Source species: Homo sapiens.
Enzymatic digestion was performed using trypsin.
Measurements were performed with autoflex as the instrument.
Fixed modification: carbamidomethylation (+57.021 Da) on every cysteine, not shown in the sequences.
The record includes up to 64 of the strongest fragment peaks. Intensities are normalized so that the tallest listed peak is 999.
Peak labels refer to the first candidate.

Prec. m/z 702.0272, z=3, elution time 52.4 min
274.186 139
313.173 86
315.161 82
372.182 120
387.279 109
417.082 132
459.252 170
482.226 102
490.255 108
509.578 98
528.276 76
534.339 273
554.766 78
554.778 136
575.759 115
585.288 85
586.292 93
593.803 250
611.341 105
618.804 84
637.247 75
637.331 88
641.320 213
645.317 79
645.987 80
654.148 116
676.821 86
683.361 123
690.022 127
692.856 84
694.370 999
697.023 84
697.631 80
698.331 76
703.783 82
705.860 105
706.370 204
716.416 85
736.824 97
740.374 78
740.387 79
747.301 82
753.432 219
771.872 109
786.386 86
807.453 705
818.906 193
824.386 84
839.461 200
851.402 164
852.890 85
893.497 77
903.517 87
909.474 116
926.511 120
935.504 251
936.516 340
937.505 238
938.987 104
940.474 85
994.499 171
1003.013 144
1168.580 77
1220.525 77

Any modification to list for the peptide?
No.

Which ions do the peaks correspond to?
274.186 = y2 | 387.279 = y3 | 534.339 = y4 | 694.370 = y5 | 807.453 = y6 | 935.504 = y7 | 1003.013 = y17²⁺ | 839.461 = b8 | 926.511 = b9 | 585.288 = b11²⁺ | 705.860 = b13²⁺ | 994.499 = y17-NH3²⁺ | 909.474 = b9-NH3 | 315.161 = a3

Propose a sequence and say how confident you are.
{"VENKPALSSNEQLCFLVR": "firm, 99%"}

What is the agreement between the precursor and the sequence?
The error is -8.8 ppm relative to the theoretical m/z of 702.0334.